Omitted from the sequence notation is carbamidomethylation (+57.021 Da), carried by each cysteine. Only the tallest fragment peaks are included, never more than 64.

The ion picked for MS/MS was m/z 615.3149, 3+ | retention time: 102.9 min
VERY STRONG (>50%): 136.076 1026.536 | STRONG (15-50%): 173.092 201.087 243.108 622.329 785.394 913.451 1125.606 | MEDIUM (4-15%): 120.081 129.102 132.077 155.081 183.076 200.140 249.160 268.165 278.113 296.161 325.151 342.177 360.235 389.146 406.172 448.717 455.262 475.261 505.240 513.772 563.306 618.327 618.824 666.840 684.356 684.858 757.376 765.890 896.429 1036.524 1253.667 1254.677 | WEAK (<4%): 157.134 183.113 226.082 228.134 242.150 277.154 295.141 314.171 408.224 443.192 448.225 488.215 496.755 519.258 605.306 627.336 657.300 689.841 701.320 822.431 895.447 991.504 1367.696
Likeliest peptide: EALYNQVLQYFDRGK (0.99)
PTMs: none
Explained intensity: 88%
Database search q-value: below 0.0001
Protein match: Dedicator of cytokinesis protein 3 isoform X1 (LOC113502591, A0A7E5WH49)
Protein positions: 1295-1309
Residues the ladder does not order: E1-A2, R13-K15
Peak labels: 120.08 is immonium F, 129.10 is y1-18, 136.08 is immonium Y, 173.09 is a2, 183.08 is b2-18, 200.14 is internal QV-28, 201.09 is b2, 228.13 is internal QV, 242.15 is internal LQ, 243.11 is internal NQ, 249.16 is internal LY-28, 277.15 is internal LY, 278.11 is internal YN, 296.16 is b3-18, 314.17 is b3, 342.18 is internal NQV, 360.24 is y3, 406.17 is internal YNQ, 448.23 is y7-18^2+, 448.72 is y7-17^2+, 455.26 is internal NQVL, 475.26 is y4, 505.24 is internal YNQV, 513.77 is y8^2+, 519.26 is internal LYNQ, 563.31 is y9^2+, 605.31 is y5-17, 618.33 is y10-18^2+, 618.82 is y10-17^2+, 622.33 is y5, 627.34 is y10^2+, 684.36 is y11^2+, 684.86 is y11^2+ isotope, 701.32 is b6-18, 757.38 is y12-17^2+, 765.89 is y12^2+, 785.39 is y6, 822.43 is y13^2+, 895.45 is y7-18, 896.43 is y7-17, 913.45 is y7, 1026.54 is y8, 1125.61 is y9, 1253.67 is y10, 1254.68 is y10 isotope, 1367.70 is y11

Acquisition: In terms of species, the sample is from Trichoplusia ni. The sample: strain: High Five cells; material: purified recombinant human UBR4/KCMF1/CALM1 complex with copurified insect proteins; extract: HisTrap affinity and size-exclusion purification. Proteins were subjected to digestion with trypsin. How were the spectra acquired? On Orbitrap Exploris 480, using HCD.